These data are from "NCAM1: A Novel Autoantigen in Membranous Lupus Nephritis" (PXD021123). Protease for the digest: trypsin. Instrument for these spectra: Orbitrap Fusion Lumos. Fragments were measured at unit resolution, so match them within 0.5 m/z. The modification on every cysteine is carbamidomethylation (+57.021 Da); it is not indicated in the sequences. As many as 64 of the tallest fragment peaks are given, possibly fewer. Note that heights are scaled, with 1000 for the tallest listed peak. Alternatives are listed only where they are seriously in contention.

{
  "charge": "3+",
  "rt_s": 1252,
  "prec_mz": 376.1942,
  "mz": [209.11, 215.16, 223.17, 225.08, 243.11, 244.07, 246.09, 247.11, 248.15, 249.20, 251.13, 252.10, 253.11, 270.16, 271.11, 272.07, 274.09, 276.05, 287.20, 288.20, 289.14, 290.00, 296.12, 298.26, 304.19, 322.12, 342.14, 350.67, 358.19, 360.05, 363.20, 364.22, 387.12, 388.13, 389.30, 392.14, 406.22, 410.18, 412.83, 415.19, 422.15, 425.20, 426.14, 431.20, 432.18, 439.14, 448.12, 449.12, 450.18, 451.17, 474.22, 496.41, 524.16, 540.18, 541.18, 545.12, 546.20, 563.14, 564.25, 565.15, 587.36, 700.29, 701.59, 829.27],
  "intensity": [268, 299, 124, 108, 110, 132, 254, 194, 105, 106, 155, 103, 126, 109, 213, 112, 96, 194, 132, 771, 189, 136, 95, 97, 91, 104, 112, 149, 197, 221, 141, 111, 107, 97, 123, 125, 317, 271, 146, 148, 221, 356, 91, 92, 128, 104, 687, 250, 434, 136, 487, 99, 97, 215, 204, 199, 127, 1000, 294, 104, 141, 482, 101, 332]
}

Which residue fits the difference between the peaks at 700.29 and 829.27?
The separation is 128.98, consistent with glutamate (E) at residue mass 129.04.

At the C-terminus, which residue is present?
The residue is arginine (R).

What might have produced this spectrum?
#1 ALLECDHLR (confident, 98%)

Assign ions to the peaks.
| m/z | ion |
|---|---|
| 270.16 | a3 or y2-18 |
| 288.20 | y2 |
| 298.26 | b3 |
| 350.67 | y5^2 |
| 415.19 | y6^2 |
| 425.20 | y3 |
| 426.14 | y3 isotope |
| 540.18 | y4 |
| 700.29 | y5 |
| 829.27 | y6 |

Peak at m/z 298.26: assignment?
m/z 298.26 is due to b3, that is, the first 3 residues (ALL), charge 1+.

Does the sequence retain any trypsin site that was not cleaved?
No, none.

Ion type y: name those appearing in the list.
y2, y3, y4, y5 and y6.

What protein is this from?
Solute carrier family 2, facilitated glucose transporter member 9 (SLC2A9, Q9NRM0), residues 32 to 40.